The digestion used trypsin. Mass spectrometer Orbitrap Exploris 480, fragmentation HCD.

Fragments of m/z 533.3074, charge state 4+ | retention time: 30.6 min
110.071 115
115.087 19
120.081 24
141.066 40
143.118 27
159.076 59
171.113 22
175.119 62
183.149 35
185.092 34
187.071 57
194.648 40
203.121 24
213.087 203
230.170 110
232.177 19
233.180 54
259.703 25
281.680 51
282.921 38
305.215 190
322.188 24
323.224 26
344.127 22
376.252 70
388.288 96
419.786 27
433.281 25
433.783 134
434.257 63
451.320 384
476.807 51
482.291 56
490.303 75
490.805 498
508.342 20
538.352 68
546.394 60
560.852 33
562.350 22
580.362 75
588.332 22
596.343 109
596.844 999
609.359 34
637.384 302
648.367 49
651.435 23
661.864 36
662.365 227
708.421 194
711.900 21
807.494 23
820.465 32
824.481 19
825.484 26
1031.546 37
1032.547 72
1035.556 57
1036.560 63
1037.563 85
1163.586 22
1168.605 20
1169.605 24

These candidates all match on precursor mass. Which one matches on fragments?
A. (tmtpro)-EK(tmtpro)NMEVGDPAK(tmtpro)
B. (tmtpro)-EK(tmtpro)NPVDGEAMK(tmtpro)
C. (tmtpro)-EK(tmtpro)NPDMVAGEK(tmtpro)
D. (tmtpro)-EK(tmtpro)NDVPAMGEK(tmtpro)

Best fit: C

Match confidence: 99%
Peaks accounted for: {"int VA-CO": 143.118, "int GE-CO": 159.076, "int VA": 171.113, "int PD-CO": 185.092, "int GE": 187.071, "int PD": 213.087, "y2-H2O++": 281.680, "cleaved tag": 305.215, "int PDM": 344.127, "b2++": 433.783, "b1+": 434.257, "y1+": 451.320, "b3-NH3++": 482.291, "b3++": 490.805, "y2-H2O+": 562.350, "y2+": 580.362, "b5-NH3++": 588.332, "b5++": 596.844, "y3+": 637.384, "b6++": 662.365, "y4+": 708.421, "b7++": 711.900, "y5+": 807.494}